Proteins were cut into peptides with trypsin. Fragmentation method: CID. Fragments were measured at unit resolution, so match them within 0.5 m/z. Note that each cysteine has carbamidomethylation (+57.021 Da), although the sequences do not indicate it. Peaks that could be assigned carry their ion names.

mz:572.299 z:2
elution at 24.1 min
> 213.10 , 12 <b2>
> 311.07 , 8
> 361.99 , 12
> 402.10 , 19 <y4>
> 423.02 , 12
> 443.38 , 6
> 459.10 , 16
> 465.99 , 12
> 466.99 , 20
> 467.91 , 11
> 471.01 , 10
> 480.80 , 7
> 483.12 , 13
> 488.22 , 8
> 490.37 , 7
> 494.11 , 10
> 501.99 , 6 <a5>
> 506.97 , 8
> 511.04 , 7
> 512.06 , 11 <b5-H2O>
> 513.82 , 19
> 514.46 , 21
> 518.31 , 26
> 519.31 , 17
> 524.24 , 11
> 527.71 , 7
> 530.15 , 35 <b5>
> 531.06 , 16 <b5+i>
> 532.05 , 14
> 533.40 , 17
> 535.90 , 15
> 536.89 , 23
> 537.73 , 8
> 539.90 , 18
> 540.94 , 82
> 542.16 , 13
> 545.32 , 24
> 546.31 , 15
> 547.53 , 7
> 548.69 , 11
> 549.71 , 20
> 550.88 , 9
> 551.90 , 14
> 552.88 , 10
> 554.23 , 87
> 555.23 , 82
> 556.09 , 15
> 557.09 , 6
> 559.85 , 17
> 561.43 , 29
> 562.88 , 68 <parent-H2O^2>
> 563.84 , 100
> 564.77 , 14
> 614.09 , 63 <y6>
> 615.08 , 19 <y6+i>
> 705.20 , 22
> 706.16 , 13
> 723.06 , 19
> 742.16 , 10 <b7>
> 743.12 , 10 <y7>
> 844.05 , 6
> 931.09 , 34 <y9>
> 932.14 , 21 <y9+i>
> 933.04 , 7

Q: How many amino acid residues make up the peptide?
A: The peptide has 11 residues.

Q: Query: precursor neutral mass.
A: The neutral mass is 1142.583 Da, from (m/z − 1.00728) × 2.

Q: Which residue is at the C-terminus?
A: Lysine, i.e. K.

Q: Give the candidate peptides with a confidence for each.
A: VLSTEPDPSAK (prob. 0.95)

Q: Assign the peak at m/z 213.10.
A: The signal at m/z 213.10 is annotated b2: the first 2 residues (VL), charge 1+.